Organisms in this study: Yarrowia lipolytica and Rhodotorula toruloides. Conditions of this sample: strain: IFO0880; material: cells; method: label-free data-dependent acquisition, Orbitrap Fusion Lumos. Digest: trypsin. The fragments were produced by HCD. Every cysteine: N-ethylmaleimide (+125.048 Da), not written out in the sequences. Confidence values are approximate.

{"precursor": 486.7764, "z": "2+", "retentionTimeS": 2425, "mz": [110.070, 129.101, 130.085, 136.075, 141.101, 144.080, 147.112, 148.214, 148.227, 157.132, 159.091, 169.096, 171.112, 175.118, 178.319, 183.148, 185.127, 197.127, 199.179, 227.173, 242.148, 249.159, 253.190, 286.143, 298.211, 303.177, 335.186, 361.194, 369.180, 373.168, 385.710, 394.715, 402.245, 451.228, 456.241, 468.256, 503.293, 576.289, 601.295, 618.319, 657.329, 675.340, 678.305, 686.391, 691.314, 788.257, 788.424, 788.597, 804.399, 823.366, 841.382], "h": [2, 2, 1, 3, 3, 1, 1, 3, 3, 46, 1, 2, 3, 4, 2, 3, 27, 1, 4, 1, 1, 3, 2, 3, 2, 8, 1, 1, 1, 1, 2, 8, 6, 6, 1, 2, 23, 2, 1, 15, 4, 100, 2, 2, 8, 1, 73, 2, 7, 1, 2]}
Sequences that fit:
1) ALIGDTVGAR	high, 99%
Modified residues: none | Elemental formula: C41H73N13O14 | Calculated monoisotopic mass: 971.5400 Da | Mass error: -1.8 ppm | Backbone bonds with an ion: 7 of 9 | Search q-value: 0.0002 | Termini: one end was not made by the enzyme
Peak labels: a2 (157.132) | internal IG (171.112) | y1 (175.118) | b2 (185.127) | internal LI-CO (199.179) | internal LI (227.173) | b3 (298.211) | y3 (303.177) | internal GDTV (373.168) | y8-H2O(2+) (385.710) | y8(2+) (394.715) | y4 (402.245) | y5 (503.293) | y6-NH3 (601.295) | y6 (618.319) | y7-H2O (657.329) | y7 (675.340) | y8 (788.424)